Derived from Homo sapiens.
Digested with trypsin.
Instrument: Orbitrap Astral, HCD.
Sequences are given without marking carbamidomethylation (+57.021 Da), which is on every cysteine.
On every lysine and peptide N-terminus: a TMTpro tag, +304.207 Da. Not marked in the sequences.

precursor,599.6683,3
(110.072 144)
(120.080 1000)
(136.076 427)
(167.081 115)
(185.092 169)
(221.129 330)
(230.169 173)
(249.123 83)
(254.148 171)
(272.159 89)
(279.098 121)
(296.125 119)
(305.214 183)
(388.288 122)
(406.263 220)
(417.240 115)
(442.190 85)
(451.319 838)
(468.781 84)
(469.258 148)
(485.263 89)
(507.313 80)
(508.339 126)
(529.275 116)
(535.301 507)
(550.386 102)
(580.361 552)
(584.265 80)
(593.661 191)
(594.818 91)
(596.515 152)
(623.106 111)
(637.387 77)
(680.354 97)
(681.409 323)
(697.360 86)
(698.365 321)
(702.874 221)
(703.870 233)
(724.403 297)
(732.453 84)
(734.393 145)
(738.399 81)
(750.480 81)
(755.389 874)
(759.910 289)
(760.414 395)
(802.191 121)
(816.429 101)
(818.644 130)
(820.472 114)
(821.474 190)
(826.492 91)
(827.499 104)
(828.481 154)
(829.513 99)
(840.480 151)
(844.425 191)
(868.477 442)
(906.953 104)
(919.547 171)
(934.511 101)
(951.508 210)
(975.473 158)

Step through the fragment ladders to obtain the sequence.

The precursor appears at m/z 599.6683 with charge 3+; its neutral mass is 1795.983 Da.

y series, C-terminal residue first, counted from water plus a proton (19.018):
y1 451.319: +432.301 = K(+304.21)
y2 580.361: +129.042 = E
y3 681.409: +101.048 = T
y4 828.481: +147.072 = F
Last y ion to whole peptide (MH+): 968.51 = an unresolved gap

b series read N-terminus first; origin at a proton (1.007):
b1 406.263: +405.256 = T with the terminal +304.21
b2 535.301: +129.038 = E
b3 698.365: +163.064 = Y
b4 755.389: +57.024 = G
b5 868.477: +113.088 = L/I

The complement of y 828.481 lies 101.04 from b 868.477: T

The matched peptide reads TEYGLTFTEK and has a calculated mass of 1795.985 Da. Telling L from I takes more than these masses.

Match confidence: secure, 99%
Peak annotations: 120.08: F immonium; 136.08: Y immonium; 221.13: internal-TF-CO; 249.12: internal-TF; 254.15: internal-GLT-H2O; 272.16: internal-GLT; 305.21: cleaved tag; 406.26: b1+; 451.32: y1+; 507.31: a2+; 535.30: b2+; 580.36: y2+; 593.66: p-H2O+++; 680.35: b3-H2O+; 681.41: y3+; 698.37: b3+; 755.39: b4+; 828.48: y4+; 840.48: a5+; 868.48: b5+; 951.51: b6-H2O+